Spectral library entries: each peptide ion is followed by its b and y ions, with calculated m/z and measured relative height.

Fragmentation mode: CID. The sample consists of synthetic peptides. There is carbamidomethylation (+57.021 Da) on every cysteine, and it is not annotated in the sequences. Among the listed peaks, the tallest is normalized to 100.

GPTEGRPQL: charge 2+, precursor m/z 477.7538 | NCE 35
570.336 | 100 <y5>
412.206 | 56 <b8(2+)>
699.378 | 50 <y6>
357.213 | 38 <y3>
598.294 | 35 <b6>
800.426 | 31 <y7>
385.172 | 21 <b4>
400.717 | 21 <y7(2+)>
256.129 | 17 <b3>
449.243 | 10 <y8(2+)>
513.314 | 8 <y4>
155.081 | 6 <b2>
350.193 | 4 <y6(2+)>
823.406 | 4 <b8>

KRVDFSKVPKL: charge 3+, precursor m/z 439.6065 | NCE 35
409.760 | 100 <y7(2+)>
499.299 | 52 <b4>
593.359 | 52 <b10(2+)>
480.785 | 32 <b8(2+)>
357.250 | 28 <y3>
584.413 | 27 <y5>
431.251 | 24 <b7(2+)>
456.318 | 19 <y4>
960.562 | 13 <b8>
250.153 | 11 <b4(2+)>
529.311 | 10 <b9(2+)>
132.102 | 8 <y1>
384.272 | 8 <b3>
260.197 | 6 <y2>
292.710 | 6 <y5(2+)>
323.687 | 5 <b5(2+)>
336.226 | 5 <y6(2+)>
367.203 | 5 <b6(2+)>
594.859 | 5 <y10(2+)>
646.367 | 5 <b5>
671.445 | 5 <y6>
733.399 | 5 <b6>
818.513 | 3 <y7>
861.494 | 3 <b7>
285.203 | 2 <b2>
228.663 | 1 <y4(2+)>
467.274 | 1 <y8(2+)>
516.808 | 1 <y9(2+)>

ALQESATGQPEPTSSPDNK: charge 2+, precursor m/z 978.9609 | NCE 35
1071.495 | 100 <y10>
886.427 | 47 <b9>
845.400 | 35 <y8>
1256.575 | 21 <y12>
1112.522 | 16 <b11>
886.900 | 14 <y17(2+)>
473.235 | 13 <y4>
1357.623 | 13 <y13>
1484.686 | 10 <b15>
701.346 | 9 <b7>
560.267 | 7 <y5>
1397.654 | 7 <b14>
758.368 | 6 <b8>
647.299 | 5 <y6>
1199.554 | 5 <y11>
600.299 | 4 <b6>
1310.622 | 4 <b13>
1428.660 | 4 <y14>
1515.692 | 4 <y15>
943.442 | 3 <y18(2+)>
442.230 | 2 <b4>
529.262 | 2 <b5>
822.871 | 2 <y16(2+)>
1810.809 | 2 <b18>
1644.735 | 1 <y16>
1696.766 | 1 <b17>

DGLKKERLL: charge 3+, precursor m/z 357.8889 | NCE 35
478.816 | 100 <y8(2+)>
470.782 | 65 <b8(2+)>
450.305 | 57 <y7(2+)>
393.763 | 41 <y6(2+)>
530.330 | 19 <y4>
329.716 | 11 <y5(2+)>
401.287 | 11 <y3>
414.235 | 8 <b4>
658.425 | 8 <y5>
132.102 | 5 <y1>
173.056 | 5 <b2>
201.147 | 5 <y3(2+)>

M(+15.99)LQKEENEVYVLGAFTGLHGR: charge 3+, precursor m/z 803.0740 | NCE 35
915.480 | 100 <y9>
640.353 | 63 <y6>
775.365 | 59 <b6>
787.421 | 45 <y7>
1028.564 | 45 <y10>
559.263 | 35 <b9(2+)>
539.305 | 34 <y5>
1117.519 | 34 <b9>
690.329 | 32 <b11(2+)>
759.907 | 31 <y14(2+)>
858.458 | 24 <y8>
945.971 | 24 <y17(2+)>
1088.541 | 24 <b19(2+)>
509.729 | 20 <b8(2+)>
746.871 | 19 <b12(2+)>
514.785 | 18 <y10(2+)>
963.469 | 16 <b17(2+)>
369.199 | 15 <y3>
1020.011 | 15 <b18(2+)>
1127.632 | 15 <y11>
1074.048 | 13 <y19(2+)>
646.323 | 12 <b5>
1018.451 | 12 <b8>
881.450 | 11 <y16(2+)>
889.408 | 11 <b7>
934.959 | 11 <b16(2+)>
1010.018 | 11 <y18(2+)>
695.385 | 10 <y13(2+)>
884.435 | 10 <b15(2+)>
1290.695 | 10 <y12>
1379.651 | 10 <b11>
389.185 | 9 <b3>
458.243 | 9 <y9(2+)>
482.283 | 9 <y4>
1280.583 | 9 <b10>
517.280 | 8 <b4>
810.901 | 8 <b14(2+)>
1117.052 | 8 <b20(2+)>
429.733 | 6 <y8(2+)>
816.928 | 6 <y15(2+)>
564.320 | 5 <y11(2+)>
1130.590 | 5 <y20(2+)>
232.140 | 3 <y2>
261.127 | 3 <b2>
445.208 | 3 <b7(2+)>
270.156 | 2 <y5(2+)>
388.186 | 2 <b6(2+)>
394.214 | 2 <y7(2+)>
1389.764 | 2 <y13>
1492.735 | 2 <b12>
323.665 | 1 <b5(2+)>

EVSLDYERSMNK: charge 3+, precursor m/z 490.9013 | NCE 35
521.735 | 100 <y8(2+)>
621.793 | 51 <y10(2+)>
479.228 | 29 <y4>
464.221 | 26 <y7(2+)>
382.690 | 15 <y6(2+)>
578.277 | 11 <y9(2+)>
318.168 | 4 <y5(2+)>
316.150 | 3 <b3>
229.118 | 1 <b2>
261.156 | 1 <y2>
392.196 | 1 <y3>
605.774 | 1 <b10(2+)>
662.796 | 1 <b11(2+)>
671.327 | 1 <y11(2+)>